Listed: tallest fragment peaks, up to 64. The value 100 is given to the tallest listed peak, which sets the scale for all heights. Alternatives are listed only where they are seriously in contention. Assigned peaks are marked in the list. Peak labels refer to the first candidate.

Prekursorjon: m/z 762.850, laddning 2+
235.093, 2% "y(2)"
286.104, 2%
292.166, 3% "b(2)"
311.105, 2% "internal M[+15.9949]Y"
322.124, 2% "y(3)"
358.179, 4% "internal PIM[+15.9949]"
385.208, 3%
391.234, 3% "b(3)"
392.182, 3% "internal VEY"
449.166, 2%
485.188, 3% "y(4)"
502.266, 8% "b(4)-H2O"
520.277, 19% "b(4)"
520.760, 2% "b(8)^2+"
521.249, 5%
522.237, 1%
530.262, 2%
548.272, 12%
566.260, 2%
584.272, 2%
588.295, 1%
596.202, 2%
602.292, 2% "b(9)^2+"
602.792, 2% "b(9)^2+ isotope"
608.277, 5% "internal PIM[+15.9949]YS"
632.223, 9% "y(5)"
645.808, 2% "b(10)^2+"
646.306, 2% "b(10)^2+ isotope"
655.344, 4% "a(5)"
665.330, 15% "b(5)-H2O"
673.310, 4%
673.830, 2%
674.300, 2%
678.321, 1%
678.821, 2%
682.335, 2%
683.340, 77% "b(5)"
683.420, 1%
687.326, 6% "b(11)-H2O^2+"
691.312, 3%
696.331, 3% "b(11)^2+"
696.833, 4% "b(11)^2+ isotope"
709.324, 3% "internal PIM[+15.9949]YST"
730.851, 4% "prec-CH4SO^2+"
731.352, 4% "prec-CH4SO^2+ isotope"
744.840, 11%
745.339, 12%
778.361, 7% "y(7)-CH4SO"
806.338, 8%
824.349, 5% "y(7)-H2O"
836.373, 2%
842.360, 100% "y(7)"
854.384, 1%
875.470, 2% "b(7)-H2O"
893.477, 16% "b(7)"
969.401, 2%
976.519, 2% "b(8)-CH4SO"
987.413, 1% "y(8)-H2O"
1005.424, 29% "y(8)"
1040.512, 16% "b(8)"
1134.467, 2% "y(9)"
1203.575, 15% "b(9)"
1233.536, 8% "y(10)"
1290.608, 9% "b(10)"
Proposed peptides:
#1 YKVEYPIM[+15.9949]YSTD [very strong, 99%]
Chemical formula: C70H101N13O23S | Calculated monoisotopic mass: 1523.6854 Da | Share of listed intensity explained: 82% | Cleavages seen: 9 of 11 | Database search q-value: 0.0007 | Organism: Homo sapiens | Observed mass: 1523.685 Da | Residues the ladder does not order: Y1-K2, P6-I7

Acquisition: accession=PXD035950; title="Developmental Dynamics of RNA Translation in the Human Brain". Material from Homo sapiens was analysed. Conditions of this sample: material: cerebral cortex; time: adult. The digestion used trypsin. Precursors were fragmented using CID; instrument: LTQ Orbitrap Velos.